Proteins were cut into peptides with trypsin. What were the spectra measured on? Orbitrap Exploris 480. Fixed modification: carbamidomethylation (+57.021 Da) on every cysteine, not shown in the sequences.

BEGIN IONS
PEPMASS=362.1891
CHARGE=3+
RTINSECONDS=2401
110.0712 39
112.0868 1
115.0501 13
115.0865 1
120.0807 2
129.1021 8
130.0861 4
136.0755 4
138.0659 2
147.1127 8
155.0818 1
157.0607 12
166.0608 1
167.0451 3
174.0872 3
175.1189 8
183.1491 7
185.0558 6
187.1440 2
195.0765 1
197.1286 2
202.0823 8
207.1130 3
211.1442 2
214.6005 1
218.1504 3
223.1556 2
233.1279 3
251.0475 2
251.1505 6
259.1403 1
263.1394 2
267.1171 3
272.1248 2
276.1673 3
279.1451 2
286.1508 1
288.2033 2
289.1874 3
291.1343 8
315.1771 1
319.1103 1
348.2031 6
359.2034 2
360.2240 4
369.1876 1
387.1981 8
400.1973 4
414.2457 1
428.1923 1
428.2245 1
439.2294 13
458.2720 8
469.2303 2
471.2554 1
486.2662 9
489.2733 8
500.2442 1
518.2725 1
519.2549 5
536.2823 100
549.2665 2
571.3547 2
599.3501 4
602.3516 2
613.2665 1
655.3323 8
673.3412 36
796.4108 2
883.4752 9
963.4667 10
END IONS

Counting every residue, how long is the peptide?
The peptide is 9 residues long.

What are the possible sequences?
SNPLHPYTR 99%

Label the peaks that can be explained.
175.12 y1, 276.17 y2, 439.23 y3, 536.28 y4, 673.34 y5, 883.48 y7, 202.08 b2, 259.14 y2-NH3, 518.27 y4-H2O, 519.25 y4-NH3, 655.33 y5-H2O, 185.06 b2-NH3, 174.09 a2, 183.15 int(PL-CO), 211.14 int(PL), 223.16 int(LH-CO), 251.15 int(LH), 348.20 int(PLH), 110.07 immonium H, 112.09 immonium R-NH3, 136.08 immonium Y

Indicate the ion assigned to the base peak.
The ion observed at m/z 536.2823 is y4. It represents the last 4 residues (PYTR), charge 1+.

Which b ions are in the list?
b2.